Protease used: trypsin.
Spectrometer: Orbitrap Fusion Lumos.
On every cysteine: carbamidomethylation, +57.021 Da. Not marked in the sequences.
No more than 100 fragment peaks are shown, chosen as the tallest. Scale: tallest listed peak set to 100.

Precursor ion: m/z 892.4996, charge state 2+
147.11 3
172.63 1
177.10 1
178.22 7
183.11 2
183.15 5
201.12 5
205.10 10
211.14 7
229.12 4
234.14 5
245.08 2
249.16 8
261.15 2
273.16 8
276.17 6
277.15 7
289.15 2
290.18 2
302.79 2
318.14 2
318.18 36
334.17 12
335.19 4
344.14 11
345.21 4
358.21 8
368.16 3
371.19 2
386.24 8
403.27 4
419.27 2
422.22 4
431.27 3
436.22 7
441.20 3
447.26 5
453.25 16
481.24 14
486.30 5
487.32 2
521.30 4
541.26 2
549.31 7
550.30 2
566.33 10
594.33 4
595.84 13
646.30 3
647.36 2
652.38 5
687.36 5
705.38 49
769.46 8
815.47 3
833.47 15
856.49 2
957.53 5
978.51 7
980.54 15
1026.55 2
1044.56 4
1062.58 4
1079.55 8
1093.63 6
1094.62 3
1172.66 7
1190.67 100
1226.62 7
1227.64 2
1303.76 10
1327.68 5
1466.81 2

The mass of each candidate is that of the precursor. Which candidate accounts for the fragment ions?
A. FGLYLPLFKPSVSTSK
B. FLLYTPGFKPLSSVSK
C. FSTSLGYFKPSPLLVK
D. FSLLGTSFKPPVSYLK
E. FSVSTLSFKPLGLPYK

Select A (FGLYLPLFKPSVSTSK).

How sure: confident
Fragment assignments: 147.11 -> y1, 234.14 -> y2, 335.19 -> y3, 422.22 -> y4, 521.30 -> y5, 705.38 -> y7, 833.47 -> y8, 980.54 -> y9, 1093.63 -> y10, 1190.67 -> y11, 595.84 -> y11 2+, 1303.76 -> y12, 652.38 -> y12 2+, 1466.81 -> y13, 205.10 -> b2, 318.18 -> b3, 481.24 -> b4, 594.33 -> b5, 687.36 -> y7-H2O, 815.47 -> y8-H2O, 1172.66 -> y11-H2O, 177.10 -> a2, 290.18 -> a3, 453.25 -> a4, 566.33 -> a5, 183.15 -> int(LP-CO), 211.14 -> int(LP), 249.16 -> int(LY-CO), 276.17 -> int(FK), 277.15 -> int(LY), 334.17 -> int(GLY), 358.21 -> int(PLF), 371.19 -> int(PSVS), 447.26 -> int(GLYL), 486.30 -> int(PLFK)